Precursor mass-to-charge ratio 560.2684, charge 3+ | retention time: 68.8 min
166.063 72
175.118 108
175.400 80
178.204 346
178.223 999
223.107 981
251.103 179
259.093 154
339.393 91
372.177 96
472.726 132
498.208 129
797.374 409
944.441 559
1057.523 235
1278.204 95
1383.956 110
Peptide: SYEEIIFGK(gg)YC(cam)R
P(correct): 99%
Mods: a diglycine remnant of ubiquitin on K9 and carbamidomethylation on C11
Formula: C75H111N19O23S
Calculated monoisotopic mass: 1677.7821 Da
Error: +0.8 ppm
Intensity explained: 62%
Protein: Transcription factor HIVEP2 (HIVEP2, P31629)
Location: 420-431
Species: Homo sapiens
Measured neutral mass: 1677.783 Da
What each peak is:
* 175.118 = y1
* 223.107 = a2
* 251.103 = b2
* 259.093 = internal-EE
* 372.177 = internal-EEI
* 472.726 = y6++
* 498.208 = y3
* 797.374 = y5
* 944.441 = y6
* 1057.523 = y7

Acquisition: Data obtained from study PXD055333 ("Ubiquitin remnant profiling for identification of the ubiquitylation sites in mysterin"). The sample originates from Homo sapiens. Recorded for this sample: strain: HEK293T; material: cells; genotype: mysterin ATPase mutant (K2426A/K2775A) overexpression; extract: K-ε-GG ubiquitin remnant peptide enrichment. The proteins were cleaved with trypsin. Instrument: Orbitrap Fusion Lumos; fragmentation: HCD.